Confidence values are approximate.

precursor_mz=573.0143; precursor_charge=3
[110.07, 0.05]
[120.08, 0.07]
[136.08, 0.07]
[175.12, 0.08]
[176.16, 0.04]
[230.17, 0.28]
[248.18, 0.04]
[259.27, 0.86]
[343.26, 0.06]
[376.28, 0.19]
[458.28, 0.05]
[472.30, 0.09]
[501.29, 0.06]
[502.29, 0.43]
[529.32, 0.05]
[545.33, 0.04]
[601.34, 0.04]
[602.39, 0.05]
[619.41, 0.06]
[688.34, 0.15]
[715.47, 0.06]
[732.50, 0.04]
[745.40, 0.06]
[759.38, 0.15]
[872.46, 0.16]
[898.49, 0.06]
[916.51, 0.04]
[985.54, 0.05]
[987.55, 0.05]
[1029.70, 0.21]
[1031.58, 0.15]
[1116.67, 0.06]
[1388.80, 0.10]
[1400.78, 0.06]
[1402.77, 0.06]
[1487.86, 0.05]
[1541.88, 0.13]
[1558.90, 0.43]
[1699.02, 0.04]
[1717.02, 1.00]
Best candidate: [TMT6plex]-VEDDALILSK[TMT6plex]R
Est. probability: 0.99
Molecular formula: C70[13C]8H135N17[15N]2O23 | Error: +1.4 ppm | Matched intensity: 25% | Cleavages seen: 8 of 10 | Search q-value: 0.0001 | Protein: Small ribosomal subunit protein bS1 homolog (ypfD, P38494) | Precursor neutral mass: 1716.021 Da | Residues whose order the peaks leave open: S9-K10
Peak labels: 175.12 is y1, 230.17 is intact tag, 458.28 is b2, 602.39 is y3-NH3, 619.41 is y3, 688.34 is b4, 715.47 is y4-NH3, 732.50 is y4, 759.38 is b5, 872.46 is b6, 985.54 is b7, 1029.70 is y7, 1388.80 is y10

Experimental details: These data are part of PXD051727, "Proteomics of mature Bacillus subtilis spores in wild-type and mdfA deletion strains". Organism(s): Bacillus subtilis PY79. Recorded for this sample: strain: PY79; material: mature spores; extract: high pH reversed-phase peptide fraction; fraction: 3. Protease: trypsin. For these measurements the instrument was Orbitrap Fusion.